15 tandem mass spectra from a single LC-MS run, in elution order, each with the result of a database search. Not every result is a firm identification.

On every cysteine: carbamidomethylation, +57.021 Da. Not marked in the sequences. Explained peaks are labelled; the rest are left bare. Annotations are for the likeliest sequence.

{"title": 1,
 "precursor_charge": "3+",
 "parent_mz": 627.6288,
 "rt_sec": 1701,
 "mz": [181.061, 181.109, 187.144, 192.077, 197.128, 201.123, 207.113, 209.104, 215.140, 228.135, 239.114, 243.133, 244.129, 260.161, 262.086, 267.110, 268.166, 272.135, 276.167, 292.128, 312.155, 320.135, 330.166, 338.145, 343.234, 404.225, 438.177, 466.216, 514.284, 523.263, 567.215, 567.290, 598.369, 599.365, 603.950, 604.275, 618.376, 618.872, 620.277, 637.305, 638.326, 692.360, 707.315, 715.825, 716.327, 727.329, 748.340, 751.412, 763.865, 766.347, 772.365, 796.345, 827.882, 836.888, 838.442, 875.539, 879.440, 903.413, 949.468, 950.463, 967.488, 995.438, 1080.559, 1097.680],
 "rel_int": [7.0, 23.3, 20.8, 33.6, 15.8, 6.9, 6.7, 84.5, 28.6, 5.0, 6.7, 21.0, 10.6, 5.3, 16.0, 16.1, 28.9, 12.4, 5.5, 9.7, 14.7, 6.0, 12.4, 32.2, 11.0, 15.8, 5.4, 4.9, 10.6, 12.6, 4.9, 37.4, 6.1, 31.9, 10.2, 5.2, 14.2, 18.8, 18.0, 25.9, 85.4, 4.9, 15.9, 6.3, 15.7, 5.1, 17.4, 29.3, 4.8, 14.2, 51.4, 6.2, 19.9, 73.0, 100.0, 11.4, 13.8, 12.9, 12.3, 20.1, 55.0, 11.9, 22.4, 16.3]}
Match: unassigned
Observed mass: 1879.865 Da

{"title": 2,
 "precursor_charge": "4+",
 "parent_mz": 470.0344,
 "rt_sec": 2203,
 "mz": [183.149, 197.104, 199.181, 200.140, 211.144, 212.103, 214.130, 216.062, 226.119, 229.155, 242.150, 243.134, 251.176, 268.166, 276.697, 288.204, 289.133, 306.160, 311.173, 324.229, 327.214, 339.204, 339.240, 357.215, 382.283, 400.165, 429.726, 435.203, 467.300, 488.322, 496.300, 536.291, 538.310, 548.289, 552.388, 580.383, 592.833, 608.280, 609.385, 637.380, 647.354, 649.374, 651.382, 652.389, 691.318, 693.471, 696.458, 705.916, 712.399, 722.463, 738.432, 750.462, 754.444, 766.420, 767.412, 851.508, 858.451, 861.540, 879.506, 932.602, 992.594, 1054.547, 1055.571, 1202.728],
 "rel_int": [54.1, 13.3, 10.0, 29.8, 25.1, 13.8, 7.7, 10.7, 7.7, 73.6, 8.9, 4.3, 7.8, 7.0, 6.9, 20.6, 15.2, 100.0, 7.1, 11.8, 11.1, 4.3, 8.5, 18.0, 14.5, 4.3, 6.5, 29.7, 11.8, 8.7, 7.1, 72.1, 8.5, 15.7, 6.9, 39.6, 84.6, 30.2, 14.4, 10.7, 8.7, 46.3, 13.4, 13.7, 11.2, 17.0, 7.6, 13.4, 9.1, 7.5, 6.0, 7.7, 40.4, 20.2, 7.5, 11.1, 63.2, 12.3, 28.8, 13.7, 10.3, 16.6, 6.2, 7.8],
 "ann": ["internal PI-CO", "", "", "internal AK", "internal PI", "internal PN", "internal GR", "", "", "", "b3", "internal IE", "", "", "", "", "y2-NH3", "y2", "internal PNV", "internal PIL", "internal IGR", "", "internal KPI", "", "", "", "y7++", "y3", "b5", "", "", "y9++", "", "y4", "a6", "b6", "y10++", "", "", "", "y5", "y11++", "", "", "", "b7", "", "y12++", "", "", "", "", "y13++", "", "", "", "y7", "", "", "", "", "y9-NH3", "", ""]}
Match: GLAKPILIGRPNVIEMR
Probability correct: 99%
Explained intensity: 62%; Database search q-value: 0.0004; Observed mass: 1876.108 Da

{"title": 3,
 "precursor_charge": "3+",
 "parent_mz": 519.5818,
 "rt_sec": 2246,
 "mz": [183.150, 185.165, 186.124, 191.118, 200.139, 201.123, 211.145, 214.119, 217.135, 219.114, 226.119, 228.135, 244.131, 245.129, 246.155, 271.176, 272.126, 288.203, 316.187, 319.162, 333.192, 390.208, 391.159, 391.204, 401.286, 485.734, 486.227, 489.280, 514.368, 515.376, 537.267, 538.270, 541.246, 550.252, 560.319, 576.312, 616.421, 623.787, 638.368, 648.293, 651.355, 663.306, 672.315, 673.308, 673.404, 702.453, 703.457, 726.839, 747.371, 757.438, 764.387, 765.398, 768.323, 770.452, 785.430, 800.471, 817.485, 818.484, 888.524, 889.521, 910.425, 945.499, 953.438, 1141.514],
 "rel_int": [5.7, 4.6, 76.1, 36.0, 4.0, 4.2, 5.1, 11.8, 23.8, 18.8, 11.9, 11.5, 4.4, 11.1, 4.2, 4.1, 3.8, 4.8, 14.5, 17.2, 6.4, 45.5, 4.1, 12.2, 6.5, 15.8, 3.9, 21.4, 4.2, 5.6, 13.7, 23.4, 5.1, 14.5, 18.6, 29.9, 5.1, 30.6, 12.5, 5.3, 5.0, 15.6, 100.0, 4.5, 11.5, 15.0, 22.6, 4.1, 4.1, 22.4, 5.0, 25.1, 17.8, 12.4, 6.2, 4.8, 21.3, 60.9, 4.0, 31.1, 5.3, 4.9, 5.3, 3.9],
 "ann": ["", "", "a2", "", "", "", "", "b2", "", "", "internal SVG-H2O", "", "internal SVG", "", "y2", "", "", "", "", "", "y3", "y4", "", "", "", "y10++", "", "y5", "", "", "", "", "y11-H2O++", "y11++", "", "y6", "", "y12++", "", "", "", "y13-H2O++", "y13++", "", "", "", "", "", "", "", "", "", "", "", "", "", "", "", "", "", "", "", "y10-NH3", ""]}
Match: NVPFESGIDSVGSAR + a sodium ion in place of a proton (+21.982 Da) (site open)
Probability correct: 90%
Observed mass: 1555.724 Da

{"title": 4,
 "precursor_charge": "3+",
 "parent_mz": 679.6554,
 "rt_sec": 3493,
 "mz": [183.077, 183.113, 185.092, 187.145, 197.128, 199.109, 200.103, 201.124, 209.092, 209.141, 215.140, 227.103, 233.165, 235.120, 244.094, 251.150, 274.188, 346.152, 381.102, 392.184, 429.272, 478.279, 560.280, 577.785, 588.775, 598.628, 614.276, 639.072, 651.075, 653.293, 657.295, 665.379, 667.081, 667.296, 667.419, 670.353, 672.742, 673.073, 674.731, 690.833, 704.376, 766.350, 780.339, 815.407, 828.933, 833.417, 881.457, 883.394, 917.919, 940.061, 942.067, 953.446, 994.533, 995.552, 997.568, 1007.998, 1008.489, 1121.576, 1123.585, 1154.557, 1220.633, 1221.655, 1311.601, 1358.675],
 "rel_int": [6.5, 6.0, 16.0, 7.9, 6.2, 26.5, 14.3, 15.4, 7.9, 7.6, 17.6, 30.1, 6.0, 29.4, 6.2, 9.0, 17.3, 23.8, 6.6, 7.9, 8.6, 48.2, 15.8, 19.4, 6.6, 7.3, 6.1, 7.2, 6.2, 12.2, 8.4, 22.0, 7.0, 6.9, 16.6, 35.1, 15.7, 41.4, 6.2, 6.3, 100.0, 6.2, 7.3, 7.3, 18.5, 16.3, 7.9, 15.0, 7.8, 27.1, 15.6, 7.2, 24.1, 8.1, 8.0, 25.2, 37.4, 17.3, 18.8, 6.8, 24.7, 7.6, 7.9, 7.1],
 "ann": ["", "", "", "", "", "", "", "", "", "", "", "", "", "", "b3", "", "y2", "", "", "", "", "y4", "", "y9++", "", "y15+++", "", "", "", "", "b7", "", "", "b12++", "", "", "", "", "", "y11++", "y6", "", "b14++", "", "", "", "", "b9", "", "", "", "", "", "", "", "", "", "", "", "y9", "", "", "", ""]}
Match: AGDDAARPEWLEPEFGVR, carrying a sodium ion in place of a proton (+21.982 Da) at an undetermined site
Probability correct: 40%
Observed mass: 2035.944 Da

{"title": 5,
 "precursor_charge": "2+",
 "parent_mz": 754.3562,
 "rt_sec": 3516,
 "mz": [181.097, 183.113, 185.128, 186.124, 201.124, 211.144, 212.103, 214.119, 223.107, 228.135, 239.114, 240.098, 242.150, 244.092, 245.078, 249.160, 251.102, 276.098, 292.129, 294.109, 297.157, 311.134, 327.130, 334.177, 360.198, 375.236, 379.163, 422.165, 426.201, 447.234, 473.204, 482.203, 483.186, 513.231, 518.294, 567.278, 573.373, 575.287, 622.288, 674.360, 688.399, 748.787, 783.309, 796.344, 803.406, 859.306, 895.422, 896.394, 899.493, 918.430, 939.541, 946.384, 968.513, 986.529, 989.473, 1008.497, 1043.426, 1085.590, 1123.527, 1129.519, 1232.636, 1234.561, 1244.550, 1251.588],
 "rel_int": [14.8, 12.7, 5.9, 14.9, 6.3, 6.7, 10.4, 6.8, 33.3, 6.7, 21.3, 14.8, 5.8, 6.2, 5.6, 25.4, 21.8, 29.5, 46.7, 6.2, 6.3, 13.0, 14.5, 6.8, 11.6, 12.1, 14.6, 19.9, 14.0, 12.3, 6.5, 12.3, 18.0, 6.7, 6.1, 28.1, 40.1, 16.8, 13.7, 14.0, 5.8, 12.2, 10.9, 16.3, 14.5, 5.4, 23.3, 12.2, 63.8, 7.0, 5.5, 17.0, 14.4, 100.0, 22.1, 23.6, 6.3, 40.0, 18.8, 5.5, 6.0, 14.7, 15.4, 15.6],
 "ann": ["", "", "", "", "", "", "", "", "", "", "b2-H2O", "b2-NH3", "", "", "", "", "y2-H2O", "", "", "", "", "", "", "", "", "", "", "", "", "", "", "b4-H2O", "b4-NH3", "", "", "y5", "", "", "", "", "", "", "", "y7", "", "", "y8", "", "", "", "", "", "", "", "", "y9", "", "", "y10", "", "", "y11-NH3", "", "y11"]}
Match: QQQDLVNDALNVE with a sodium ion in place of a proton (+21.982 Da) (unlocalised)
Probability correct: 90%
Observed mass: 1506.698 Da

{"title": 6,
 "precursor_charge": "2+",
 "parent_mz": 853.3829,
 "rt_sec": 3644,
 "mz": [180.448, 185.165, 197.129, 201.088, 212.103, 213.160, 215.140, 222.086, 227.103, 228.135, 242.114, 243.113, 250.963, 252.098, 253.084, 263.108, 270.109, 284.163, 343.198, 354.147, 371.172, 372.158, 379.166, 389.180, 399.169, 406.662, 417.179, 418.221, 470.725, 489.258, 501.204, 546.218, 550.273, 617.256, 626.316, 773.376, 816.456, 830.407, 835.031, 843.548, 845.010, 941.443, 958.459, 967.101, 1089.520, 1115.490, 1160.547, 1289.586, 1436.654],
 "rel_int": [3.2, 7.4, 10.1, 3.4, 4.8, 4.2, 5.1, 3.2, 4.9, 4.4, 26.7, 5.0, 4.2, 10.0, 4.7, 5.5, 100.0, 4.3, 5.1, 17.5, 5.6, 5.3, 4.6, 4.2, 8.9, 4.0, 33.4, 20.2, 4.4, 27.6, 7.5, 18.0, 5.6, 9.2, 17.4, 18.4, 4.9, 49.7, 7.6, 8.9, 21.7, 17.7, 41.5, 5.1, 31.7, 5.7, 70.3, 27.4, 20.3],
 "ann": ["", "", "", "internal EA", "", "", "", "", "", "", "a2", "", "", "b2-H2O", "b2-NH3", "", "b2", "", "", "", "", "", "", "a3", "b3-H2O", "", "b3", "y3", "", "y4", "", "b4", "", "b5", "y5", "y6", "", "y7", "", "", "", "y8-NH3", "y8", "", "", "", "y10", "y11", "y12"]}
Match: [Delta:H(2)C(2)]-ENFEAMQGFHAGWR
Probability correct: 85%
Explained intensity: 71%; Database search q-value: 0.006; Observed mass: 1704.751 Da

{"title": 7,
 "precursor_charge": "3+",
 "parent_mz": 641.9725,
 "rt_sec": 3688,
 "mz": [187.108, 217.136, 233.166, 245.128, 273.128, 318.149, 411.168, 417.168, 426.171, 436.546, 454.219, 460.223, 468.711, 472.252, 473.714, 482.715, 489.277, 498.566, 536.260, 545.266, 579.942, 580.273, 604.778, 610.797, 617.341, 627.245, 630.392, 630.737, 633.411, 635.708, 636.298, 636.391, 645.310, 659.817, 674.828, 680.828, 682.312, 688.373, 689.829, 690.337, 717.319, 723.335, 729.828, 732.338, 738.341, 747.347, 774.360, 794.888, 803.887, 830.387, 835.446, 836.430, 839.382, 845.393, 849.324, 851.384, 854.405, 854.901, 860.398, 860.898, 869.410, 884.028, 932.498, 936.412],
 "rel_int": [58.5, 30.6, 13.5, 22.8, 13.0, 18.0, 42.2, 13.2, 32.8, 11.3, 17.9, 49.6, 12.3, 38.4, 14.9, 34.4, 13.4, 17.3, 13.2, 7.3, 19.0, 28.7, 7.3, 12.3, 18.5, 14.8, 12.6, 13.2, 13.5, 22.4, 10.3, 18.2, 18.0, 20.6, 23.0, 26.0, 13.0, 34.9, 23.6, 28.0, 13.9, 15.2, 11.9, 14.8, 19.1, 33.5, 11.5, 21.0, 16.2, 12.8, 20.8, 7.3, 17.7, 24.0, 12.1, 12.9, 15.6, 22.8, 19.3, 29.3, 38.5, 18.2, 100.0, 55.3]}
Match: no reliable match
Observed mass: 1922.896 Da

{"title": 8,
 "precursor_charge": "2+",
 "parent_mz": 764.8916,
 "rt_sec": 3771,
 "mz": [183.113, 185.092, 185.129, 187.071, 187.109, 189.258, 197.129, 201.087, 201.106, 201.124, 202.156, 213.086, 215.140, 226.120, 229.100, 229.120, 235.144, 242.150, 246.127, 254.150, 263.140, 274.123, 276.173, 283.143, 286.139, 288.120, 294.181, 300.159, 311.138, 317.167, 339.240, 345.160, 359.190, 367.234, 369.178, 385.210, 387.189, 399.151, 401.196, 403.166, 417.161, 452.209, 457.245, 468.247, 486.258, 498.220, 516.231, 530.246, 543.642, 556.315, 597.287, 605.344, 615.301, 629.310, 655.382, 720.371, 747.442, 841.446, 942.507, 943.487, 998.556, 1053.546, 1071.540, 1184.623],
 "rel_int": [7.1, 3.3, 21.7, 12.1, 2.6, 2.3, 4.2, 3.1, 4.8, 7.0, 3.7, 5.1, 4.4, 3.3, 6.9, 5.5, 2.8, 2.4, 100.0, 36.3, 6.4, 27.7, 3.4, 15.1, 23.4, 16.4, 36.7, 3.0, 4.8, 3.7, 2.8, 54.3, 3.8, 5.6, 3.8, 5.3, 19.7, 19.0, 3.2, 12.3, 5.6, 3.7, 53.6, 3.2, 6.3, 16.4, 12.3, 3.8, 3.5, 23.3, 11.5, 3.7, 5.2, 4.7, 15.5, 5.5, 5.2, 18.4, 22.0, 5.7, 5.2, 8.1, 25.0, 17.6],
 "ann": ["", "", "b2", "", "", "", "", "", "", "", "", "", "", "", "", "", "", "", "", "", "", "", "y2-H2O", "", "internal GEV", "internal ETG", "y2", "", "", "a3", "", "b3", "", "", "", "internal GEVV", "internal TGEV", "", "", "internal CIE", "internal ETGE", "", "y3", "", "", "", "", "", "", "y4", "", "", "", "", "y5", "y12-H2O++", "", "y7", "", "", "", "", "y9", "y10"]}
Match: ALCIETGEVVYFK
Probability correct: 99%
Explained intensity: 46%; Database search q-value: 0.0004; Observed mass: 1527.769 Da

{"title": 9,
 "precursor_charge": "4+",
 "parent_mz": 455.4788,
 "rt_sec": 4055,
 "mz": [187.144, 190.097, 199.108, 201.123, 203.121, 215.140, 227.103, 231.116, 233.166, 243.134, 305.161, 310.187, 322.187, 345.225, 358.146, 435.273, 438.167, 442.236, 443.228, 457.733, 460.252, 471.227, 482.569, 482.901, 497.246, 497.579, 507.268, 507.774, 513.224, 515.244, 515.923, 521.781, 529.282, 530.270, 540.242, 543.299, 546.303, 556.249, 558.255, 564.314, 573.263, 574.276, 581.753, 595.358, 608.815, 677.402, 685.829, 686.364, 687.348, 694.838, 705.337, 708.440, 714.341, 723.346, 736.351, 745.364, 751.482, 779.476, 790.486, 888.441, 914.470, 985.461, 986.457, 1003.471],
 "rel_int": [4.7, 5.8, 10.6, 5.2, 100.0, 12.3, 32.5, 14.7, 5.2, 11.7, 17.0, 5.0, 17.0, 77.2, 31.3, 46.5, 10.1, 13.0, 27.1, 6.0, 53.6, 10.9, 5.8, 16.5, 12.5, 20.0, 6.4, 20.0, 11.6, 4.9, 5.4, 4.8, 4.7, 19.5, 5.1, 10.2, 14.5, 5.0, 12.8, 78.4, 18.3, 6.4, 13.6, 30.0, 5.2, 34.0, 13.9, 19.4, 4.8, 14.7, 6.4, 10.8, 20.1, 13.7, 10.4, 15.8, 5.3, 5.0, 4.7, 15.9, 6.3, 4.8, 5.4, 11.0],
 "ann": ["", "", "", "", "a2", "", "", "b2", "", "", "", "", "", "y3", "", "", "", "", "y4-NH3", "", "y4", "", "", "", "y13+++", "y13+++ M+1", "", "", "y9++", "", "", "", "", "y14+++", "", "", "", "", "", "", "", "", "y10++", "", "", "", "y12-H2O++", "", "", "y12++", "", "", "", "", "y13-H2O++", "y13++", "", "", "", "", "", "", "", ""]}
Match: MVVTLIHPIAMDDGLR with a calcium ion in place of two protons (+37.947 Da) (unlocalised)
Probability correct: 40%
Observed mass: 1817.886 Da

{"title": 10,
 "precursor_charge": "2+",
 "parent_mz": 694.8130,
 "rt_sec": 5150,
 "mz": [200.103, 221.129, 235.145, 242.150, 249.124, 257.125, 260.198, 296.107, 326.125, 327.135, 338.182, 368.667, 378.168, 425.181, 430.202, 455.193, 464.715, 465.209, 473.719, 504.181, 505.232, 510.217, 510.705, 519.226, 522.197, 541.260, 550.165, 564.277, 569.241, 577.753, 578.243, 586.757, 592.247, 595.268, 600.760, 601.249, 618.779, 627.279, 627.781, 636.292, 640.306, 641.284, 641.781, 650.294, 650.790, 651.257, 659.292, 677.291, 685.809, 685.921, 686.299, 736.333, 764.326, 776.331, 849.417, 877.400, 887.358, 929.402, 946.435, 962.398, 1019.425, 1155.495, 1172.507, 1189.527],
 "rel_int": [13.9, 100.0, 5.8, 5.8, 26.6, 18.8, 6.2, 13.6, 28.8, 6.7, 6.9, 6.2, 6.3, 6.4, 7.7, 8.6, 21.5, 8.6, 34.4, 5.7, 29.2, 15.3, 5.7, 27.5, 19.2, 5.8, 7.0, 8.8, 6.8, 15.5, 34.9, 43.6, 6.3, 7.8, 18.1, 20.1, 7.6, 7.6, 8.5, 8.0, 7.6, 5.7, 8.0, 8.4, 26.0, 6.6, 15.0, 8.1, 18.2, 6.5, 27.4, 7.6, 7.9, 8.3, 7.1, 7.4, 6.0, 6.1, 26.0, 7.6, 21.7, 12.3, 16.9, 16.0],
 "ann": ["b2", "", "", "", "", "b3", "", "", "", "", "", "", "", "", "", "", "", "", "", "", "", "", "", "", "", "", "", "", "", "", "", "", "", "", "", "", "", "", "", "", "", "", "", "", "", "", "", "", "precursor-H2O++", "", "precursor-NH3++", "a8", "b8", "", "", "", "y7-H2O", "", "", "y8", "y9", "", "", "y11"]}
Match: QAGLGGEIICYVA, carrying a calcium ion in place of two protons (+37.947 Da) at an undetermined site
Probability correct: 70%
Next best: AQGLGGEIICYVA and a calcium ion in place of two protons (+37.947 Da), position not fixed by the fragments [5%]
These differ by one swap of neighbours.
Observed mass: 1387.611 Da

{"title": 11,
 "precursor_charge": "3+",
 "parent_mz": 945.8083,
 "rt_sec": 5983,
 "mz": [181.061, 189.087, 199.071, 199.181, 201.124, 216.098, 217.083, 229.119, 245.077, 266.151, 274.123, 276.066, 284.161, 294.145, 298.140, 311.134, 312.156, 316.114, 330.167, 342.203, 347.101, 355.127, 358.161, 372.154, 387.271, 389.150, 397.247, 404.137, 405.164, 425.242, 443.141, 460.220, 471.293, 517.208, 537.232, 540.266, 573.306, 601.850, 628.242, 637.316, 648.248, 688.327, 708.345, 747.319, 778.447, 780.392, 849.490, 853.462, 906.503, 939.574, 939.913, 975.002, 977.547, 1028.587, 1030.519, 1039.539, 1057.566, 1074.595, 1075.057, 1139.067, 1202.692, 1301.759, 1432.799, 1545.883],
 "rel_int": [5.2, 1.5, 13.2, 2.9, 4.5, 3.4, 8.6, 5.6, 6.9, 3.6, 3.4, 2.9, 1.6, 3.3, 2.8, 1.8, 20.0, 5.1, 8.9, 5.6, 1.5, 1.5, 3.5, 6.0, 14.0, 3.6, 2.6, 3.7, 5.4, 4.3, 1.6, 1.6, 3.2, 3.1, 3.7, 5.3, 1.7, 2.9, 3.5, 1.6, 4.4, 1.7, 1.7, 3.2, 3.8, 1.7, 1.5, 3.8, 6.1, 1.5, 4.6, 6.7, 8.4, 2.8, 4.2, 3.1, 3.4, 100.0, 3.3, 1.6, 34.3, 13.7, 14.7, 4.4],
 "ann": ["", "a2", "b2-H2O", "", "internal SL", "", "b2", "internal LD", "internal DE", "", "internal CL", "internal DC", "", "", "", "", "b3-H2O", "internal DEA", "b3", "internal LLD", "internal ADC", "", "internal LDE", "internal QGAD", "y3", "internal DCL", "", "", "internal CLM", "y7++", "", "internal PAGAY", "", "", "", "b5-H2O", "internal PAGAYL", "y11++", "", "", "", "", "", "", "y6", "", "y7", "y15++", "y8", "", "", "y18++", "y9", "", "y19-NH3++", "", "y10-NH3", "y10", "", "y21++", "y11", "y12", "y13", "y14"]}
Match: ESLLDEAQGADCLMVKPAGAYLDIVR isolated at M+1
Probability correct: 90%
Explained intensity: 82%; Observed mass: 2834.403 Da (M+1 peak)

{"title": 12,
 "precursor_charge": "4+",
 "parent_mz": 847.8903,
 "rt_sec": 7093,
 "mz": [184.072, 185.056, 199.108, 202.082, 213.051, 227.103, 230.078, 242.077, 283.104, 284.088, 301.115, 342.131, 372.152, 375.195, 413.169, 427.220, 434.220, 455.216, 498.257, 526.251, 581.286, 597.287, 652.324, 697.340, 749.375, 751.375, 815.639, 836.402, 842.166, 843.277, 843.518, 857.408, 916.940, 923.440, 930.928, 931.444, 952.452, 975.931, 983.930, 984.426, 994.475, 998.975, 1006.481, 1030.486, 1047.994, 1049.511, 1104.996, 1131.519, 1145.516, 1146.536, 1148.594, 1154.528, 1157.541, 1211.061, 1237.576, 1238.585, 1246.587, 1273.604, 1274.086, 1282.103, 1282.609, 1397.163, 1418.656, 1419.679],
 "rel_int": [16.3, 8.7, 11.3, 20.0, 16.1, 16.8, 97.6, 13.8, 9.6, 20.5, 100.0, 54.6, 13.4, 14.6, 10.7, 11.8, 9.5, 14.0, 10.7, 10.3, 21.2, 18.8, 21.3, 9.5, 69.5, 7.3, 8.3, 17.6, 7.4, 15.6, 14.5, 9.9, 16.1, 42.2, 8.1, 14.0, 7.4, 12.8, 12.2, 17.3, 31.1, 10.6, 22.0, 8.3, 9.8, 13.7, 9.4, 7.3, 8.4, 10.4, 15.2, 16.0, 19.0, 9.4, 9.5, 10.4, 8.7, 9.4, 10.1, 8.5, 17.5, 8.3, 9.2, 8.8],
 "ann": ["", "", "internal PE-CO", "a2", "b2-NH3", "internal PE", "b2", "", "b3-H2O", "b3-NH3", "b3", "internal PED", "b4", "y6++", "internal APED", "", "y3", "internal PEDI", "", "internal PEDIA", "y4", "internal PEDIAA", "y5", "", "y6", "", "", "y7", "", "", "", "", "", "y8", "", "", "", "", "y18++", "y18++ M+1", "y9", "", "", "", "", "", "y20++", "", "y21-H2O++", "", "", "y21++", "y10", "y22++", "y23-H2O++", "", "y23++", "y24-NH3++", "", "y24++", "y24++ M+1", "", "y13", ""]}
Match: NDAAPEDIAAIVIEPVQGEGGFYASSPAFMQR plus a calcium ion in place of two protons (+37.947 Da), site not determined
Probability correct: 90%
Observed mass: 3387.532 Da

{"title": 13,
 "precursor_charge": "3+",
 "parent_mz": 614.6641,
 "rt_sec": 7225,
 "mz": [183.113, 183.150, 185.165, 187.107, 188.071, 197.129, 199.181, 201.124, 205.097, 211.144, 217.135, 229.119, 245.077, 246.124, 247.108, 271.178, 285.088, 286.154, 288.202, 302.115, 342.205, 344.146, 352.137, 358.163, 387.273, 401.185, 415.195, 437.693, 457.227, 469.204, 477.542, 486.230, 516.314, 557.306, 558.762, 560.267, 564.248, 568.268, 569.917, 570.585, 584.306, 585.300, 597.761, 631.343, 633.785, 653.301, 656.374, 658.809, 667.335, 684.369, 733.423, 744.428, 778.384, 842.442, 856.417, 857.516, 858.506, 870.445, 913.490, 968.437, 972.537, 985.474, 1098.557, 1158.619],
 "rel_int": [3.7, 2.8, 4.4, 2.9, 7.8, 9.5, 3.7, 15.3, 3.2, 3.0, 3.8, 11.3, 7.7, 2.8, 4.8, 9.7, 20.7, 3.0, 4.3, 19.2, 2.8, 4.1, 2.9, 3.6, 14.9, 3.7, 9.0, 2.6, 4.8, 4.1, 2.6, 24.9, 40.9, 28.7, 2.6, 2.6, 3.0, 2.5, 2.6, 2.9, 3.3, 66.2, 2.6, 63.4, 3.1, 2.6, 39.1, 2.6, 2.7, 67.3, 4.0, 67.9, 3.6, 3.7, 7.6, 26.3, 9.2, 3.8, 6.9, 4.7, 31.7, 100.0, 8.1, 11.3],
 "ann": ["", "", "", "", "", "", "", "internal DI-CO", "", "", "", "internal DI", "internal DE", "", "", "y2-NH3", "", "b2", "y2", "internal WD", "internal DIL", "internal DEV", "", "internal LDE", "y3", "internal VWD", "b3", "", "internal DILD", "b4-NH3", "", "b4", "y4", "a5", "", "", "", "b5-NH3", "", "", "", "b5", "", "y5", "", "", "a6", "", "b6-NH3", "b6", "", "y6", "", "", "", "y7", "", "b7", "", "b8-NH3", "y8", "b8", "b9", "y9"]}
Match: REEAVVWDILDEVIR
Probability correct: 99%
Explained intensity: 83%; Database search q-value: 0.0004; Observed mass: 1840.970 Da

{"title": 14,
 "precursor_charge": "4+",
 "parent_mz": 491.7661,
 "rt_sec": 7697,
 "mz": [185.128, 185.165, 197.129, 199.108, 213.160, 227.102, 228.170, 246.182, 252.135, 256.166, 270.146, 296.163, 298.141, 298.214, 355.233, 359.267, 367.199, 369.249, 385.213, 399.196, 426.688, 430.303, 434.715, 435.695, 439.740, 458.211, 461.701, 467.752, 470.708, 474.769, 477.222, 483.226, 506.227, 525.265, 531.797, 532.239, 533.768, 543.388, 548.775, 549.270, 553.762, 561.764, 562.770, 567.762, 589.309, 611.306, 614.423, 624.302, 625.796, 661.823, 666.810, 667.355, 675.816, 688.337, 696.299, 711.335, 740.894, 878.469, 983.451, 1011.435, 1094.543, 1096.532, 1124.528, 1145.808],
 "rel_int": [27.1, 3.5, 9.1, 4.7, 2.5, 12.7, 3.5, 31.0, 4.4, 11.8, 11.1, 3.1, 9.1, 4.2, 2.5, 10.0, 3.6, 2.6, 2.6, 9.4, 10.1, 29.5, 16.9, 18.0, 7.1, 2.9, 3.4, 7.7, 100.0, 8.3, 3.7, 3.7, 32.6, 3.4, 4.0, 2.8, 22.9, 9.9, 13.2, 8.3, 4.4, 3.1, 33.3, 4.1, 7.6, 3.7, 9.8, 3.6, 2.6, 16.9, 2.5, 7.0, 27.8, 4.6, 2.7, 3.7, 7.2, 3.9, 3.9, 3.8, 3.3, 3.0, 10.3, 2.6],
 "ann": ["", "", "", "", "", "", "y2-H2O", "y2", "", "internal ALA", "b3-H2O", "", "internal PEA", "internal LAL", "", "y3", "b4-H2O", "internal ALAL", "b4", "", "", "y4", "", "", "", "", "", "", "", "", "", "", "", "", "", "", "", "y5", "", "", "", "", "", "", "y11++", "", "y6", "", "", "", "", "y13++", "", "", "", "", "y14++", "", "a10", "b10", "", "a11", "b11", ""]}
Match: SSIPVFGVDALPEALALVK with a calcium ion in place of two protons (+37.947 Da) (unlocalised)
Probability correct: 90%
Observed mass: 1963.035 Da

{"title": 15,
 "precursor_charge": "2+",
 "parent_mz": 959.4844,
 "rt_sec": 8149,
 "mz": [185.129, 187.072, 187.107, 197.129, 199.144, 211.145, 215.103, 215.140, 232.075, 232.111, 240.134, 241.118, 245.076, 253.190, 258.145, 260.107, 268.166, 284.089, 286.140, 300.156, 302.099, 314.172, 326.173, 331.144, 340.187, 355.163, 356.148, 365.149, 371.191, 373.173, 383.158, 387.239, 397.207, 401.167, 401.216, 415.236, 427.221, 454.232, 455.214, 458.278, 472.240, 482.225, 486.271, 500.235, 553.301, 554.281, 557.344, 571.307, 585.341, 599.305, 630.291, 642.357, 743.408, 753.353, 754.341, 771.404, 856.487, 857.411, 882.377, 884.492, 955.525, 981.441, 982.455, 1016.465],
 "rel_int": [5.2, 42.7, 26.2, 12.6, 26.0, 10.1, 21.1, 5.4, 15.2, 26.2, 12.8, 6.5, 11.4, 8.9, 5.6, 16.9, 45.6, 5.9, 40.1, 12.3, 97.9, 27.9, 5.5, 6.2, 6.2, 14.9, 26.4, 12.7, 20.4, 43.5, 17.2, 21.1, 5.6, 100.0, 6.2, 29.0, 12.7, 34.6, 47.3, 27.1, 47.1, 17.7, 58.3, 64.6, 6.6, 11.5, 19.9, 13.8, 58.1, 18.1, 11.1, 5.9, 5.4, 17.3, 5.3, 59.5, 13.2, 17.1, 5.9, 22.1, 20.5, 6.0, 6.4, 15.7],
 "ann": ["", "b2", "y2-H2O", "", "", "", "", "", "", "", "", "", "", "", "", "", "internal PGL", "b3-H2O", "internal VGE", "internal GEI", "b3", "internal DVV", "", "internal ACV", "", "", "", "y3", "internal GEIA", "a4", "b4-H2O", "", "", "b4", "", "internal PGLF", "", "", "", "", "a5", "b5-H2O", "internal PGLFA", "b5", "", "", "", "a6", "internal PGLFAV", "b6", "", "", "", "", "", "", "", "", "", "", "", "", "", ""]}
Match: GEDVVVPGLFAVGEIACVS
Probability correct: 55%
Observed mass: 1916.954 Da

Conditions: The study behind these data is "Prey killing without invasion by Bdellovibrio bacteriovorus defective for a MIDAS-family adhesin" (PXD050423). Urea denaturation, TCEP reduction, chloroacetamide alkylation, LysC and trypsin digestion, C18 stage-tip desalting; nanoLC (C18, 120 min gradient) on Q Exactive, DDA, HCD. Conditions of this sample: organism: Escherichia coli prey with Bdellovibrio bacteriovorus predator; strain: B. bacteriovorus HD100 Δbd0875 on E. coli S17-1; material: empty bdelloplasts enriched by Percoll gradient; genotype: predator deletion of bd0875 (MIDAS adhesin). Digestion: trypsin. Instrument: Q Exactive (fragmentation by HCD).